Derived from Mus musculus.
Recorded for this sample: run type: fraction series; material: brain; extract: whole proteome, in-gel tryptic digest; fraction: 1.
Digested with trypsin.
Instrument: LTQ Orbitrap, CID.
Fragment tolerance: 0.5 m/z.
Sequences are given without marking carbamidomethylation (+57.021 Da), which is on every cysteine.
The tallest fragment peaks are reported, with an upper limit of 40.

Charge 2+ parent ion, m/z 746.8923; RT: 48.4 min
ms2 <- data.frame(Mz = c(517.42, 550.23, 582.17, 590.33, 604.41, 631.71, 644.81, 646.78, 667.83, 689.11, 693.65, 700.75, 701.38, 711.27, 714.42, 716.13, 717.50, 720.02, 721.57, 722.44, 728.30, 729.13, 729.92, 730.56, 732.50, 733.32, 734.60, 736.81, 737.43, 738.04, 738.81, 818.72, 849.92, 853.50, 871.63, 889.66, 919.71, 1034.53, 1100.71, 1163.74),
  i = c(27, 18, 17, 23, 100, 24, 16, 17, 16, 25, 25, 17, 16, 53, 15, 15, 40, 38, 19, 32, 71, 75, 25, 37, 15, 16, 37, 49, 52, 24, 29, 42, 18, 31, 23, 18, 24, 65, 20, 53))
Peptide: ETVEDTTISTGLVK - 0.99
Modifications: none | Formula: C63H109N15O26 | Calculated mass: 1491.7668 Da | Explained intensity: 32% | Cleavages seen: 7 of 13 | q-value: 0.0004 | From protein: Biorientation of chromosomes in cell division protein 1-like 1 (Bod1l, E9Q6J5) | Taxon: Mus musculus | Precursor neutral mass: 1491.770 Da | Order taken from the database: E1-V3, T10-K14
Marked peaks:
* 604.41 = y6
* 1034.53 = y10
* 1163.74 = y11
* 737.43 = precursor-H2O++
* 818.72 = y8
* 717.50 = y7
* 517.42 = y5
* 919.71 = y9